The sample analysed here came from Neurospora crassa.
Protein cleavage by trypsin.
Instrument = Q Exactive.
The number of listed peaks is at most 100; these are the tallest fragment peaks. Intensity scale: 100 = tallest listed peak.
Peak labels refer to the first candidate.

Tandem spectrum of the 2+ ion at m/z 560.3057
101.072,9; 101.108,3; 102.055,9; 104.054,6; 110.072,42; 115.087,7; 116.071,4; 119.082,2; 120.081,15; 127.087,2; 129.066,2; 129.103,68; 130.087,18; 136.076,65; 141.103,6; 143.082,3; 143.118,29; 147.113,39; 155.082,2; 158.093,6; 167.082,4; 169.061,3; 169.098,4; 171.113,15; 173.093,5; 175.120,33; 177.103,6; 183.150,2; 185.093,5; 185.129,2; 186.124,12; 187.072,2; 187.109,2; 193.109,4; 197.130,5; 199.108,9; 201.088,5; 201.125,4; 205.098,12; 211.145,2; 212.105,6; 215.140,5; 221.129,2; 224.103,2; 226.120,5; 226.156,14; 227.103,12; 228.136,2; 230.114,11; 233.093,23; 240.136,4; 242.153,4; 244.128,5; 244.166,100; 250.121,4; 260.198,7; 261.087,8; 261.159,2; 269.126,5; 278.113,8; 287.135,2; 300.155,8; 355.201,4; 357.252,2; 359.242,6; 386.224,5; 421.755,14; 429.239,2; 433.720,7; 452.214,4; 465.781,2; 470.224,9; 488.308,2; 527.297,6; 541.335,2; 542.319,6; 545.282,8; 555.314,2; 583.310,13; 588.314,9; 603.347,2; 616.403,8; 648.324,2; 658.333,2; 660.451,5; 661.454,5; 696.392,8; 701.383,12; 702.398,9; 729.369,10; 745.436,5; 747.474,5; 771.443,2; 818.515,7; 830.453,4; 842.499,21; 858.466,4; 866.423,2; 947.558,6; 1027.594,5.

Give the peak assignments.
147.113 -> y1 +K | 260.198 -> y2 +I | 488.308 -> y4 +DI | 616.403 -> y5 +K | 842.499 -> y7 +PE | 421.755 -> y7^2+ | 278.113 -> b2 +YN | 129.103 -> y1-H2O | 130.087 -> y1-NH3 | 261.087 -> b2-NH3 | 250.121 -> a2 | 470.224 -> internal PEKD | 583.310 -> internal PEKDI | 696.392 -> internal PEKDII | 101.108 -> Imm-K | 102.055 -> Imm-E | 136.076 -> Imm-Y

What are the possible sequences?
YNPEKDIIK
Match confidence: near certain

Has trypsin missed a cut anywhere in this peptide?
Yes; the enzyme missed 1, after K5.

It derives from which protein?
Small ribosomal subunit protein mS35 (rsm24, Q1K5Z0), residues 242 to 250.